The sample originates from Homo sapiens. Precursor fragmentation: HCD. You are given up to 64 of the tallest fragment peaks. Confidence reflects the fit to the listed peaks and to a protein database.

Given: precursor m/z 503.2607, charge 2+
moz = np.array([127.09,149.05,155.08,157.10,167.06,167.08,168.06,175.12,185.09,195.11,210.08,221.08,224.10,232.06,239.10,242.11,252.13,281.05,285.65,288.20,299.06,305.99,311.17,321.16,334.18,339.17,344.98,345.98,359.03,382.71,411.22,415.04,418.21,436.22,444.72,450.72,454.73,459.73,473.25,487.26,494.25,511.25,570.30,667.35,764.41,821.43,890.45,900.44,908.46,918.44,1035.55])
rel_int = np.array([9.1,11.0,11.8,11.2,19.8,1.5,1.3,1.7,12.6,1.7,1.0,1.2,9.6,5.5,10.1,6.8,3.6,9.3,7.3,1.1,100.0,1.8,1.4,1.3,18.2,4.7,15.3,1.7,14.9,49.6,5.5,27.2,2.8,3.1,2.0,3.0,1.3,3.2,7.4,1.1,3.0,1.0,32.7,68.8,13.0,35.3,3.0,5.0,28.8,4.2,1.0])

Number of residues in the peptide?
Its length is 11 residues.

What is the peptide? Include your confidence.
PSGPPPPGSGR - 0.99

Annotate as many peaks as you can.
667.35 -> y7, 382.71 -> y8 2+, 821.43 -> y9, 570.30 -> y6, 908.46 -> y10, 334.18 -> y7 2+, 764.41 -> y8, 185.09 -> b2, 155.08 -> internal GP, 157.10 -> a2, 224.10 -> b3-H2O, 127.09 -> internal GP-CO, 473.25 -> y5, 285.65 -> y6 2+, 242.11 -> b3, 411.22 -> y9 2+, 339.17 -> b4, 252.13 -> internal GPP, 436.22 -> b5, 494.25 -> precursor-H2O 2+, 890.45 -> y10-H2O, 418.21 -> b5-H2O, 195.11 -> internal PP, 175.12 -> y1, 167.08 -> b2-H2O, 311.17 -> a4, 321.16 -> b4-H2O, 454.73 -> y10 2+

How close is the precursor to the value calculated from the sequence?
Against the calculated m/z of 503.2592, the error is +2.9 ppm.